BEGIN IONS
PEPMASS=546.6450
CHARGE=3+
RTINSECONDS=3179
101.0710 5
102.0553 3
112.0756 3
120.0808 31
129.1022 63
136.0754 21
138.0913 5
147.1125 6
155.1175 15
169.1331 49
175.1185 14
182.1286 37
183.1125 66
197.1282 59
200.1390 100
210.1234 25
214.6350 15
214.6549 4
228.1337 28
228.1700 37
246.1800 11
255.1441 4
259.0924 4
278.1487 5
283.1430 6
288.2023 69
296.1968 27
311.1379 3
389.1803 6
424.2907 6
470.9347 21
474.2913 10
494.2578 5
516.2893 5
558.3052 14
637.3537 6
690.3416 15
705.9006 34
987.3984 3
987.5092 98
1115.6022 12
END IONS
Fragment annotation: 175.1185 = y1 +R, 288.2023 = y2 +L, 690.3416 = y6, 987.5092 = y9 +PSL, 494.2578 = y9++, 1115.6022 = y10 +K, 558.3052 = y10++, 705.9006 = y13++ +PVV, 470.9347 = y13+++, 228.1337 = b2 +QV, 210.1234 = b2-H2O, 101.0710 = a1, 200.1390 = a2, 169.1331 = int. VP-CO, 197.1282 = int. VP, 228.1700 = int. VK, 296.1968 = int. VPV, 424.2907 = int. PVVK, 102.0553 = immonium E
Leading candidate: QVPVVKPSLGTEDLR [0.90]
Formula: C72H124N20O23; Share of listed intensity explained: 65%; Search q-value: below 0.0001; Precursor neutral mass: 1636.913 Da

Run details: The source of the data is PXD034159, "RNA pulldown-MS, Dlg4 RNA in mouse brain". The material is from Mus musculus. Digestion of the proteins employed trypsin. Instrument of acquisition: Q Exactive HF.